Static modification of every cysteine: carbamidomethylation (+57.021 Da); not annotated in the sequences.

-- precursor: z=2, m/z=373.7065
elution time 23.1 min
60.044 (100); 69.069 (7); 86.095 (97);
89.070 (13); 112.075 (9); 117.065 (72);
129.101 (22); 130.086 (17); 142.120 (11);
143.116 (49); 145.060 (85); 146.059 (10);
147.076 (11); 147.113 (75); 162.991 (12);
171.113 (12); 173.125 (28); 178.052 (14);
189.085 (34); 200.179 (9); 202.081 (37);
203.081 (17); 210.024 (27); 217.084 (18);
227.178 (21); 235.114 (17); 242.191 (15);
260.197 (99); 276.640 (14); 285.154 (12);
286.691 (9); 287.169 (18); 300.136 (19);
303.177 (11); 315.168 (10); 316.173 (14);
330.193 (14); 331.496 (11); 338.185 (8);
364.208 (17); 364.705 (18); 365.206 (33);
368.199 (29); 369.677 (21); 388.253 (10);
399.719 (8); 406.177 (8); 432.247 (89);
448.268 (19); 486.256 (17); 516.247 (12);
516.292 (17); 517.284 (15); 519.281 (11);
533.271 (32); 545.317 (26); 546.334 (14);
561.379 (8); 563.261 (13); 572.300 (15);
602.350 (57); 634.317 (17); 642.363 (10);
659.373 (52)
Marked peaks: y1 147.11, y2 260.20, y4 432.25, y6 602.35, y7 659.37, y7^2 330.19, b2 145.06, b3 202.08, b4 315.17, y1-H2O 129.10, y1-NH3 130.09, a1 60.04, a2 117.07, a4 287.17, parent-H2O^2 364.71, GL internal 171.11, GGLG internal 285.15, L/I immonium 86.10
Shortlist: {"SGGLGDLK": "98%"}
PTMs: none | Formula: C31H55N9O12 | Error: +1.9 ppm | Intensity explained: 54% | Bonds covered: 6 of 7 | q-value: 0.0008 | From protein: thioredoxin-dependent peroxiredoxin (L484_018842, W9S0A5) | Residues: 158-165 | Order not shown by the fragments: G5-D6

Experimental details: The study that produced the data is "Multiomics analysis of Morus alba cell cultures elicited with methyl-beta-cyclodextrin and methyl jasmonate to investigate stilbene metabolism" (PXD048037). Species sampled: Morus alba. The sample: material: suspension culture cells; extract: total protein, phenol extraction, tryptic digest; treatment: control (unelicited); time: 24 h. For digestion, trypsin was used. For these measurements the instrument was 6550 iFunnel Q-TOF LC/MS and fragmentation was done by CID.